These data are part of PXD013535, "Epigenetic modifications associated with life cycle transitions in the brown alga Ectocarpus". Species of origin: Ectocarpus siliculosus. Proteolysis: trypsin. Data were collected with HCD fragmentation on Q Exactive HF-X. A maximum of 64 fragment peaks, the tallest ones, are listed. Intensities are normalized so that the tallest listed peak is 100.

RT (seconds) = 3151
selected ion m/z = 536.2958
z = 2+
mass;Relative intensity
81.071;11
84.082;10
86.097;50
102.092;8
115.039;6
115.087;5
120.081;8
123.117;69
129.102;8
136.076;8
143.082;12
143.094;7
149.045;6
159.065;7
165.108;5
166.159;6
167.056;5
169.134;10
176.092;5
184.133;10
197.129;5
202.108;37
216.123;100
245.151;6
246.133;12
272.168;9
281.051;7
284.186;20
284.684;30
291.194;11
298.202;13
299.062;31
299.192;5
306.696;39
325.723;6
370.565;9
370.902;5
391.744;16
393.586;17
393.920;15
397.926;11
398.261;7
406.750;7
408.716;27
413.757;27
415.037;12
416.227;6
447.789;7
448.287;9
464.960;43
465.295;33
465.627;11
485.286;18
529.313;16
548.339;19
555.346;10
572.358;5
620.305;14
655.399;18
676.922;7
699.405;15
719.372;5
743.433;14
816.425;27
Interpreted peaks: 620.305 is y5, 719.372 is y6, 816.425 is y7, 408.716 is y7(2+), 143.082 is b2, 129.102 is y1-H2O, 115.087 is a2, 84.082 is immonium K-NH3, 86.097 is immonium L/I
Best hit: AALPVWEGTK
Estimated confidence: strong
Theoretical neutral mass: 1070.5760 Da; Precursor mass error: +0.9 ppm; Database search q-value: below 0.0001; Protein: Phosphoadenylyl-sulfate reductase (Thioredoxin) (Esi_0274_0029, D7FUM6); Protein positions: 226-235; Protein's organism: Ectocarpus siliculosus; Neutral mass: 1070.577 Da